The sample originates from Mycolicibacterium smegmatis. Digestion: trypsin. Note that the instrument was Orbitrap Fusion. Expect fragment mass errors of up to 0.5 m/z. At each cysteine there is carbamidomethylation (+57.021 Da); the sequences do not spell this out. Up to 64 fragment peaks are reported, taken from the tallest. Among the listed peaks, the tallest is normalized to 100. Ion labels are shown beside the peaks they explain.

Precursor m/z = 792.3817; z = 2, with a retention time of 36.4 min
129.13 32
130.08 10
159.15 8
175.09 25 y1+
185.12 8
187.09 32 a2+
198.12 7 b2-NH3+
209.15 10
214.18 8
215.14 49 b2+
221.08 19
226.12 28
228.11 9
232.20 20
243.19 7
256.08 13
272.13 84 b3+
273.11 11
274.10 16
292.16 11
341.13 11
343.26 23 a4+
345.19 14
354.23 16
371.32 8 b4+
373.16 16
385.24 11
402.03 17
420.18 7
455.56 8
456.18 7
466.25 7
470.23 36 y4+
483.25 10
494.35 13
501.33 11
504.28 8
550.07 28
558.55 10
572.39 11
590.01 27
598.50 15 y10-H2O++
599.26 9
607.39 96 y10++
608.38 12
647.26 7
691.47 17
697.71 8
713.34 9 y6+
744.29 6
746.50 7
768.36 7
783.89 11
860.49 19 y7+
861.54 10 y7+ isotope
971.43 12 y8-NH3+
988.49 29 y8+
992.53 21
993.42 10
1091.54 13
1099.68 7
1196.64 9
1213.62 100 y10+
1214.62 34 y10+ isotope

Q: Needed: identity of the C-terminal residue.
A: R, that is, arginine.

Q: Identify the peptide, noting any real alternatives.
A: DVGVPQQFQDHASR - confident

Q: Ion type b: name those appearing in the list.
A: b2, b3 and b4.

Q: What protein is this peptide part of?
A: 1-deoxy-D-xylulose-5-phosphate synthase (dxs, A0QW19), residues 585 to 598.

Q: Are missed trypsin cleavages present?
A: Zero missed sites.

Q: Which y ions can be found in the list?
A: y1, y4, y6, y7, y8 and y10.